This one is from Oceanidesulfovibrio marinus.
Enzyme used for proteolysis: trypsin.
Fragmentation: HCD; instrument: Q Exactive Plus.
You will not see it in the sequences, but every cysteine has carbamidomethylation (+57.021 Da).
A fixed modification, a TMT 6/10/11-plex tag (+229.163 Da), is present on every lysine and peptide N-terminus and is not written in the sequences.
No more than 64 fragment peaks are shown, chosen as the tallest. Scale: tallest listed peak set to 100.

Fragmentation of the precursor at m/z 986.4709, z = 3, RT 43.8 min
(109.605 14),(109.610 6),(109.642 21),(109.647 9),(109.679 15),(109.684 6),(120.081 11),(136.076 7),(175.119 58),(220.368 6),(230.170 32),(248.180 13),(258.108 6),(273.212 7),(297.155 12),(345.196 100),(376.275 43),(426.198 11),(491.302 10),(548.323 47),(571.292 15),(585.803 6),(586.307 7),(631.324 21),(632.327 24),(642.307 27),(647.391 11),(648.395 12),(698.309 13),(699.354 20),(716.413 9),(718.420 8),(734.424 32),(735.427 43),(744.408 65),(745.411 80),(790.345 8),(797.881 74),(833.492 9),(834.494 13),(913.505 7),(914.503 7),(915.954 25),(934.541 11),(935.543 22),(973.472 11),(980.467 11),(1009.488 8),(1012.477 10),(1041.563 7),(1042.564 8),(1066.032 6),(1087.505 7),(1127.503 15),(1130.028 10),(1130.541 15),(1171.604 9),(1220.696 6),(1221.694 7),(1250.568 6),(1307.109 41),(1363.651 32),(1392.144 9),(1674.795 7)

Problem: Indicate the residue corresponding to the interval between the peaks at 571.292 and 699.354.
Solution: The residue matching the gap of 128.062 is glutamine (Q), residue mass 128.059.

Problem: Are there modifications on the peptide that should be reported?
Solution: No.

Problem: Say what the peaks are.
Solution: {"y(1)": 175.119, "y(6)": 698.309, "y(9)": 1087.505, "y(11)": 1363.651, "y(14)": 1674.795, "y(15)++": 915.954, "y(16)++": 973.472, "y(19)++": 1130.028, "y(22)++": 1307.109, "b(1)": 345.196, "b(3)": 571.292, "b(4)": 699.354, "b(7)": 1012.477, "b(8)": 1127.503, "b(9)++": 642.307, "b(12)++": 797.881, "b(15)++": 1009.488, "b(16)++": 1066.032, "b(17)++": 1130.541, "b(22)++": 1392.144, "prec-H2O+++": 980.467, "int EQ": 258.108, "immonium F": 120.081, "immonium Y": 136.076, "tag ion": 230.170}

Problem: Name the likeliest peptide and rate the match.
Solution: DPEQPSEDRPVDYLFIESTYGDR 98%

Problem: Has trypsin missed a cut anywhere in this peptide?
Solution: Missed cleavages: none.